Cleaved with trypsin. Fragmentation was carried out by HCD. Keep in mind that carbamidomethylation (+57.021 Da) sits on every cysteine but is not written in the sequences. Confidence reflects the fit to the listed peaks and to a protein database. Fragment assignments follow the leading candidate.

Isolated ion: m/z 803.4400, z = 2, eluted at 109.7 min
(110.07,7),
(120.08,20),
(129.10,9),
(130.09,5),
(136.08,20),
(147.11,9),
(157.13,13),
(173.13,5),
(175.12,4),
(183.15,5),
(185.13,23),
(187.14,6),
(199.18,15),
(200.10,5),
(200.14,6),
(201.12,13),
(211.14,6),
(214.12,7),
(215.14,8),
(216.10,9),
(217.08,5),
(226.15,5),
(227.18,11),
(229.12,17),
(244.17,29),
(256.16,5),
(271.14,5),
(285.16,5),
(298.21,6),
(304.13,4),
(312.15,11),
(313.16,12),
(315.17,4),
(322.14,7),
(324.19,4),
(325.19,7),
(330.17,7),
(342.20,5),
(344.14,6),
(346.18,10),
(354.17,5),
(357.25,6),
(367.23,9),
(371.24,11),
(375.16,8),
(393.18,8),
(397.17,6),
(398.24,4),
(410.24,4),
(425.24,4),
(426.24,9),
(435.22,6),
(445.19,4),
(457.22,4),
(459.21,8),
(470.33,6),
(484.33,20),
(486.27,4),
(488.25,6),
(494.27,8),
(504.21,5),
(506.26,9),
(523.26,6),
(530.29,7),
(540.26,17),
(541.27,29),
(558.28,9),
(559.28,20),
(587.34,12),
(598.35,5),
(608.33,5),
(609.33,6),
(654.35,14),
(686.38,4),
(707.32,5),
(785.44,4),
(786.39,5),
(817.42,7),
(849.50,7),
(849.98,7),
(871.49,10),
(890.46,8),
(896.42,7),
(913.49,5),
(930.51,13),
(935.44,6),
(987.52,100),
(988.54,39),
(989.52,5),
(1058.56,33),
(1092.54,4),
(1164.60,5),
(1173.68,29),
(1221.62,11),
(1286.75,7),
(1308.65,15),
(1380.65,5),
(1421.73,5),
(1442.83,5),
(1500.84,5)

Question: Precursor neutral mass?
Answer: That works out to 1604.865 Da: (m/z − 1.00728) × 2.

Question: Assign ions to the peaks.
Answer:
120.08: F immonium
136.08: Y immonium
157.13: a2
175.12: y1
185.13: b2
298.21: b3
304.13: SYA-H2O internal
322.14: SYA internal
367.23: b4-H2O
371.24: y3
425.24: DIPV internal
484.33: y4
494.27: y9++
504.21: PGFSD internal
530.29: b5-H2O
686.38: y6
987.52: y9
989.52: b10-H2O
1058.56: y10
1221.62: y11
1308.65: y12
1421.73: y13

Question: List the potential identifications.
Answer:
#1 AILSYAPGFSDIPVR - almost certain, 99%

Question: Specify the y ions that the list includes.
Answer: y1, y3, y4, y6, y9, y10, y11, y12 and y13.

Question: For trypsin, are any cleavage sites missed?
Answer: Count: 0.